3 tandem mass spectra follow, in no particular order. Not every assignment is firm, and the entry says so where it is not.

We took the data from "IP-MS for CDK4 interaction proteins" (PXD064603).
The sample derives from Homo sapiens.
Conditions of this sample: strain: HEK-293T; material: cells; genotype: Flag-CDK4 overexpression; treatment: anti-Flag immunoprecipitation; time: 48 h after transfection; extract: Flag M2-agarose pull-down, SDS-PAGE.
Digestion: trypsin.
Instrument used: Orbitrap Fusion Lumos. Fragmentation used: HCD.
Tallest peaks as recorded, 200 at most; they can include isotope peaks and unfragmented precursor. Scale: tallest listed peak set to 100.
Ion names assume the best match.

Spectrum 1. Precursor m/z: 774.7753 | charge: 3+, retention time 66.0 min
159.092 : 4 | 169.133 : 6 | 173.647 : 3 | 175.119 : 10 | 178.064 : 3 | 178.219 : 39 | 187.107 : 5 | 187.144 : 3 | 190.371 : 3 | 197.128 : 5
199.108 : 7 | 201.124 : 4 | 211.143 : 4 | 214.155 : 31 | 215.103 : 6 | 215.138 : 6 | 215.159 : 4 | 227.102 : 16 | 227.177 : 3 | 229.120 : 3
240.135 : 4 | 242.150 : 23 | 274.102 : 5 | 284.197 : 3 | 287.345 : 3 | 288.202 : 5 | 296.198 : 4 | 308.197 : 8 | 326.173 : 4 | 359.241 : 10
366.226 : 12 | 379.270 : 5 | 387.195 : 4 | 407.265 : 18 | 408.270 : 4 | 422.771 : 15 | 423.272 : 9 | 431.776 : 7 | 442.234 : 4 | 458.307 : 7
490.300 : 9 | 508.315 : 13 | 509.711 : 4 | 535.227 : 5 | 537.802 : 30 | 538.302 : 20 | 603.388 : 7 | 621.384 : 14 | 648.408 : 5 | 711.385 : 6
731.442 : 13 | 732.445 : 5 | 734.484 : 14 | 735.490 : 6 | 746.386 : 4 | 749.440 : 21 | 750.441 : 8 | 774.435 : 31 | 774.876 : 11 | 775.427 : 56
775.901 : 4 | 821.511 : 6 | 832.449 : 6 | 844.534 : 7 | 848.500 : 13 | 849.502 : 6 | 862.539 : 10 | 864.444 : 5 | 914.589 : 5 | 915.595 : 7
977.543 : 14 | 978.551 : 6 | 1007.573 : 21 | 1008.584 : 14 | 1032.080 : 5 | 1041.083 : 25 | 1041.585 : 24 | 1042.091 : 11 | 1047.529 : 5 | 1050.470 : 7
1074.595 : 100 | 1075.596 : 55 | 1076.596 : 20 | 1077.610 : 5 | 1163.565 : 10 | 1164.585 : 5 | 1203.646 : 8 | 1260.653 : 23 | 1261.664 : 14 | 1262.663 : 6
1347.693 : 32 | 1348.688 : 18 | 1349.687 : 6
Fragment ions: y1 +R at 175.119; y2 +L at 288.202; y3 +A at 359.241; y4 +V at 458.307; y6 +QY at 749.440; y7 +V at 848.500; y8 +E at 977.543; y9 +P at 1074.595; y9 2+ at 537.802; y10 +E at 1203.646; y11 +G at 1260.653; y12 +S at 1347.693; y19 2+ at 1041.083; b2 +[Carbamidomethyl]-LA at 242.150; b6 at 648.408; b8 +TL at 862.539; y19-H2O 2+ at 1032.080; b7-H2O at 731.442; b8-H2O at 844.534; a2 at 214.155; int(TL-CO) at 187.144; int(TL-H2O) at 197.128; int(EP-CO) at 199.108; int(VT) at 201.124; int(PL) at 211.143; int(TL) at 215.138; int(EP) at 227.102; int(LL) at 227.177; int(EV) at 229.120; int(SGE) at 274.102; int(VAL) at 284.197; int(PPL) at 308.197; int(PEV) at 326.173; int(PPLV) at 407.265; int(PPLVT) at 508.315; a2 iso1 at 215.159; int(PPLV) iso1 at 408.270; y9 2+ iso1 at 538.302; b7-H2O iso1 at 732.445; y6 iso1 at 750.441; y7 iso1 at 849.502; y8 iso1 at 978.551; y19 2+ iso1 at 1041.585; y19 2+ iso2 at 1042.091; y9 iso1 at 1075.596; y9 iso2 at 1076.596; y11 iso1 at 1261.664; y11 iso2 at 1262.663; y12 iso1 at 1348.688; y12 iso2 at 1349.687
Peptide candidates:
  [Carbamidomethyl]-LAPPLVTLLSGEPEVQYVALR (confidence 0.65)

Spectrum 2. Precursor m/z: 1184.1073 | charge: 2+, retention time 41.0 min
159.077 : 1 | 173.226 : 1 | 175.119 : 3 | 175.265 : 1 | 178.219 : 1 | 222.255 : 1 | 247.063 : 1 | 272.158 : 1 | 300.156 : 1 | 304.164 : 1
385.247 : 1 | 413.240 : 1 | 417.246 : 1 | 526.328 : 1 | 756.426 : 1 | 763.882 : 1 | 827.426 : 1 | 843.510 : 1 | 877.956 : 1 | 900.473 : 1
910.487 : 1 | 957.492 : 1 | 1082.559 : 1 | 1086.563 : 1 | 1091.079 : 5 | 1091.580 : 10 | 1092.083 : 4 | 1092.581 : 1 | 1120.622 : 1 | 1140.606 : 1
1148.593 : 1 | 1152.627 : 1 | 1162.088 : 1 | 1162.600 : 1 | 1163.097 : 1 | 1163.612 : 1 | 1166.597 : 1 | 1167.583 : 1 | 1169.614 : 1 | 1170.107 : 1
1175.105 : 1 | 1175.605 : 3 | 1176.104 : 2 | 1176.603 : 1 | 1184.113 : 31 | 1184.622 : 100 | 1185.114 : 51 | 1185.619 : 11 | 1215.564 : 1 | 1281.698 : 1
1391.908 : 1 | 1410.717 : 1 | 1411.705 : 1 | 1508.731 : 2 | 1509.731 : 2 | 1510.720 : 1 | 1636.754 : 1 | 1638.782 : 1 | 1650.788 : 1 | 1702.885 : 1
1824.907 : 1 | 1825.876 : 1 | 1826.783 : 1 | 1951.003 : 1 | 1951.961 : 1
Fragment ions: y1 +R at 175.119; y2 +E at 304.164; y3 +L at 417.246; y7 at 900.473; y8 +G at 957.492; y9 +E at 1086.563; y10 +E at 1215.564; y14 2+ at 827.426; y19 2+ at 1091.079; y20 2+ +D at 1148.593; b3 +ADL at 300.156; b4 +L at 413.240; b5 +L at 526.328; b11 at 1152.627; b12 +E at 1281.698; b13 +E at 1410.717; b18 at 1951.003; y12-NH3 at 1411.705; y13-NH3 at 1508.731; y16-NH3 at 1824.907; y19-NH3 2+ at 1082.559; a2 at 159.077; a3 at 272.158; a4 at 385.247; precursor-H2O 2+ at 1175.105; precursor-NH3 2+ at 1175.605; precursor 2+ at 1184.113; y19 2+ iso1 at 1091.580; y19 2+ iso2 at 1092.083; y19 2+ iso3 at 1092.581; precursor-NH3 2+ iso1 at 1176.104; precursor-NH3 2+ iso2 at 1176.603; y13-NH3 iso1 at 1509.731
Peptide candidates:
  ADLLLSTQPGREEGSPLE[Carbamidomethyl]LER (confidence 0.30)
  ADLLLSTQPGREE[Carbamidomethyl]GSPLELER (confidence 0.15)
  ADLLLSTQPGRE[Carbamidomethyl]EGSPLELER (confidence 0.05)

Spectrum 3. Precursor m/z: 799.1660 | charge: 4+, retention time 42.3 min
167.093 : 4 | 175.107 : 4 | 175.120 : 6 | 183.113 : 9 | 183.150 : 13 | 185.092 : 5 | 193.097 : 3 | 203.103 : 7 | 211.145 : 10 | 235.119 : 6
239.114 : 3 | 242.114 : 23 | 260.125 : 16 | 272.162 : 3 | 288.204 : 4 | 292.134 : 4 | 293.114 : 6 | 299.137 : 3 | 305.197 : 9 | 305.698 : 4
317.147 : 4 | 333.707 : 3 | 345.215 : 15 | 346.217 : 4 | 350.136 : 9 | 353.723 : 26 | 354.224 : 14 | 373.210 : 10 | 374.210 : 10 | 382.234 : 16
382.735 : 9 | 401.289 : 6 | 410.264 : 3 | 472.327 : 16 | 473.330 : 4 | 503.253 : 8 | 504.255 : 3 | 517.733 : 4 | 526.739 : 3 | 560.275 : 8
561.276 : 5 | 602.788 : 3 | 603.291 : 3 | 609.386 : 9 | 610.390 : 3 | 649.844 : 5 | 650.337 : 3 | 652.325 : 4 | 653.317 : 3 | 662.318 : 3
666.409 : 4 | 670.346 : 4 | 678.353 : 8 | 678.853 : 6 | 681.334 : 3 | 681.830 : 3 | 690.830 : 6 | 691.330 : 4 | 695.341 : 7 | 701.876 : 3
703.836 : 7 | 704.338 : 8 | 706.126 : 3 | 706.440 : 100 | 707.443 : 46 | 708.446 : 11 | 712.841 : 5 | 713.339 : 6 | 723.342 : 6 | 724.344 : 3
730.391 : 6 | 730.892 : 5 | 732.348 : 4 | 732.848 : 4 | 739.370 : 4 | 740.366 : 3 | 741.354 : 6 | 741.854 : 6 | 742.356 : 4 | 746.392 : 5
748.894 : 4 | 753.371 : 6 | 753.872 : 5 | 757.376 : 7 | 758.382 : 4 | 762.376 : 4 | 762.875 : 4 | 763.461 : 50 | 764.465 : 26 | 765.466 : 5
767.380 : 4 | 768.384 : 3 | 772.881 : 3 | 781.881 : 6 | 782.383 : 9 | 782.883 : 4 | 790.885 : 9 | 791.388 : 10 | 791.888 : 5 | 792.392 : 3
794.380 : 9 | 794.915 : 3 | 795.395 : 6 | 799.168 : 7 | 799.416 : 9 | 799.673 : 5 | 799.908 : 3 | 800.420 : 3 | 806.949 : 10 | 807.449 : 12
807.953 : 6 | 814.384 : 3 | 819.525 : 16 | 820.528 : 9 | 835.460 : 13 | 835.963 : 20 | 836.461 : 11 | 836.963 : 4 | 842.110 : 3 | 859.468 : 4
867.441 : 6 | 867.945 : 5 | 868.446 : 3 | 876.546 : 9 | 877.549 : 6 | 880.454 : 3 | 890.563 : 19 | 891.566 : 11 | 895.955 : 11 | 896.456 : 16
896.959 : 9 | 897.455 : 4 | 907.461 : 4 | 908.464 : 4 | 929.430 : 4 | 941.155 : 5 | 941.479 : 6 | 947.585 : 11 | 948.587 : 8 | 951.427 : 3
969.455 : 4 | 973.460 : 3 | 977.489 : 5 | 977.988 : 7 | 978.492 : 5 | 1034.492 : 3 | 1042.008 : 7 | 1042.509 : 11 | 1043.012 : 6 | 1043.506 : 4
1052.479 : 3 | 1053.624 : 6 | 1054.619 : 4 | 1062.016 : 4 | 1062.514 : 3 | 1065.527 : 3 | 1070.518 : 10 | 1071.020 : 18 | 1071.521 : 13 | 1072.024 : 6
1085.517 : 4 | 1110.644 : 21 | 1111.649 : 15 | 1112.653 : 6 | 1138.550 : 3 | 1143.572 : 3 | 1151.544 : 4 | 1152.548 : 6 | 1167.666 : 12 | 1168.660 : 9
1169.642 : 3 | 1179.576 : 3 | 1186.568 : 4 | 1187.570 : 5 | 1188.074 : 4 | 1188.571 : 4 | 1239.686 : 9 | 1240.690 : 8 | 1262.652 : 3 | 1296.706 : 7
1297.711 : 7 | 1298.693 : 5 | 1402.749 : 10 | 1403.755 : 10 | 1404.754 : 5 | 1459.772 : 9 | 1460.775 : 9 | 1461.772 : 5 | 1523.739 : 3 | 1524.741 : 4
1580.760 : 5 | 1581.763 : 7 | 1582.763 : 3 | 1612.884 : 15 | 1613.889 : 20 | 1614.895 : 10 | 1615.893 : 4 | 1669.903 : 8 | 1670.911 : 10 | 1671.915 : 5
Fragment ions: y1 +R at 175.120; y2 +L at 288.204; y3 +I at 401.289; y4 +A at 472.327; y5 +H at 609.386; y5 2+ at 305.197; y6 +P at 706.440; y6 2+ at 353.723; y7 +L at 819.525; y7 2+ at 410.264; y8 +A at 890.563; y9 +Y at 1053.624; y10 +G at 1110.644; y11 +E at 1239.686; y12 +Y at 1402.749; y12 2+ at 701.876; y14 +PI at 1612.884; y14 2+ at 806.949; y26 3+ at 941.155; b2 +TT at 203.103; b3 +G at 260.125; b4 +I at 373.210; b16 at 1581.763; b16 2+ at 791.388; b18 2+ +PI at 896.456; b20 2+ +YE at 1042.509; b21 2+ +G at 1071.020; b22 2+ +Y at 1152.548; b2-H2O at 185.092; b3-H2O at 242.114; b8-CH4SO at 739.370; b16-H2O 2+ at 782.383; b21-H2O 2+ at 1062.016; a2 at 175.107; a4 at 345.215; precursor-NH3 4+ at 794.915; precursor 4+ at 799.168; int(PI-CO) at 183.150; int(PI) at 211.145; int(PH) at 235.119; int(TH) at 239.114; int(TGI) at 272.162; int(YE) at 293.114; int(YEG) at 350.136; int(PIY) at 374.210; int(PIYE) at 503.253; int(PIYEG) at 560.275; int(PIYEGY) at 723.342; y5 2+ iso1 at 305.698; a4 iso1 at 346.217; y6 2+ iso1 at 354.224; y4 iso1 at 473.330; int(PIYE) iso1 at 504.255; int(PIYEG) iso1 at 561.276; y5 iso1 at 610.390; y6 iso1 at 707.443; y6 iso2 at 708.446; int(PIYEGY) iso1 at 724.344; b16-H2O 2+ iso1 at 782.883; b16 2+ iso1 at 791.888; b16 2+ iso2 at 792.392; precursor 4+ iso1 at 799.416; precursor 4+ iso2 at 799.673; y14 2+ iso1 at 807.449; y14 2+ iso2 at 807.953; y7 iso1 at 820.528; y8 iso1 at 891.566; b18 2+ iso1 at 896.959; b18 2+ iso2 at 897.455; b20 2+ iso1 at 1043.012; b20 2+ iso2 at 1043.506; y9 iso1 at 1054.619; b21-H2O 2+ iso1 at 1062.514; b21 2+ iso1 at 1071.521; b21 2+ iso2 at 1072.024; y10 iso1 at 1111.649; y10 iso2 at 1112.653; y11 iso1 at 1240.690; y12 iso1 at 1403.755; y12 iso2 at 1404.754; b16 iso1 at 1582.763; y14 iso1 at 1613.889; y14 iso2 at 1614.895; y14 iso3 at 1615.893
Peptide candidates:
  TTGIVM[Oxidation]D[Dehydrated]SGDGVTHIVPIYEGYALPHAILR (confidence 0.25)
  TTGIVM[Oxidation]DSGD[Dehydrated]GVTHIVPIYEGYALPHAILR (confidence 0.25)
  TTGIVM[Oxidation]DSGDGVT[Dehydrated]HIVPIYEGYALPHAILR (confidence 0.15)
  TTGIVM[Oxidation]DS[Dehydrated]GDGVTHIVPIYEGYALPHAILR (confidence 0.15)